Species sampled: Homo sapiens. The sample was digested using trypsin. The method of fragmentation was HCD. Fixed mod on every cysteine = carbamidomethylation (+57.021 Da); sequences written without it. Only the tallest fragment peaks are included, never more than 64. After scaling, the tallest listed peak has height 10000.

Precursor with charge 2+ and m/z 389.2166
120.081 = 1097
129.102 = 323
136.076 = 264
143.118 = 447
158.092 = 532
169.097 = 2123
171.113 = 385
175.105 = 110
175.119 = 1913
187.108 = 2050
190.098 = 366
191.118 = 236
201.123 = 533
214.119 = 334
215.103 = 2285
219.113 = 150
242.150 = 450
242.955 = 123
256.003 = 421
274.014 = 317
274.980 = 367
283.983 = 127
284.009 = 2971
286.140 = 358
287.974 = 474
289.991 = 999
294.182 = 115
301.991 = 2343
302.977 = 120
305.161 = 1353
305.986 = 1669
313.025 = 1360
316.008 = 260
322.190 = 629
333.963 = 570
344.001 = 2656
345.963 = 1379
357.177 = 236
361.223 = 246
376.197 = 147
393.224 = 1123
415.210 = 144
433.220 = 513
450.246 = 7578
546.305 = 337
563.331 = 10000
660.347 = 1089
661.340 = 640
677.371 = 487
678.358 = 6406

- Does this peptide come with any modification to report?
  Yes; deamidation on N2.

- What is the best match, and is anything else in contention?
  VN[+0.9840]LGAFR - confident

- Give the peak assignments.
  {"175.119": "y1", "322.190": "y2", "393.224": "y3", "450.246": "y4", "563.331": "y5", "678.358": "y6", "215.103": "b2", "158.092": "y1-NH3", "305.161": "y2-NH3", "376.197": "y3-NH3", "433.220": "y4-NH3", "546.305": "y5-NH3", "187.108": "a2", "143.118": "internal LG-CO", "171.113": "internal LG", "191.118": "internal AF-CO", "219.113": "internal AF", "242.150": "internal LGA", "286.140": "internal N[+0.9840]LG", "357.177": "internal N[+0.9840]LGA", "120.081": "immonium F"}

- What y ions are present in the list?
  y1, y2, y3, y4, y5 and y6.

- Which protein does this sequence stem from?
  COP9 signalosome complex subunit 5 (COPS5, Q92905), residues 181 to 187.

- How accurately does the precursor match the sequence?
  theoretical_mz=389.2163; error=+0.7 ppm.